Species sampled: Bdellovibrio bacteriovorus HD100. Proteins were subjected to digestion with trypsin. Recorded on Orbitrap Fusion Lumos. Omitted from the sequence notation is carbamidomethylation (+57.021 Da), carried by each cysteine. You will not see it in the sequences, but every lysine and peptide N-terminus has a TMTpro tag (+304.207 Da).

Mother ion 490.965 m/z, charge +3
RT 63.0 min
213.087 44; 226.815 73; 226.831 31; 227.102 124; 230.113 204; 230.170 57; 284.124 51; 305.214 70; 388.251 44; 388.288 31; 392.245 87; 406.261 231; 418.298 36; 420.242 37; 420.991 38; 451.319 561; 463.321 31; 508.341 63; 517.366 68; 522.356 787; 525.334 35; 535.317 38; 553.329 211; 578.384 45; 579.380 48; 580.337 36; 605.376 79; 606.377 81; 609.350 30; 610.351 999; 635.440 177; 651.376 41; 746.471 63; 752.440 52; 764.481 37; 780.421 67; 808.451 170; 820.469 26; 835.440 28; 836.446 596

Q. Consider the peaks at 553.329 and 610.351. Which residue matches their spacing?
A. Gap 57.022: glycine (G), residue mass 57.021.

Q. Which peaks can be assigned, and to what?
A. 451.32 y1 +K, 522.36 y2 +A, 635.44 y3 +I, 764.48 y4 +E, 406.26 b1 +T, 553.33 b2 +F, 610.35 b3 +G, 836.45 b5 +PE, 746.47 y4-H2O, 535.32 b2-H2O, 525.33 a2, 808.45 a5, 227.10 int PE, 284.12 int GPE, 305.21 cleaved tag

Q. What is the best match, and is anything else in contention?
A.
1) TFGPEIAK | 99%

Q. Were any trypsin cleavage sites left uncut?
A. Missed cleavages: none.

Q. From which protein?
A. Peptide deformylase (def, Q6MJL6), residues 22 to 29.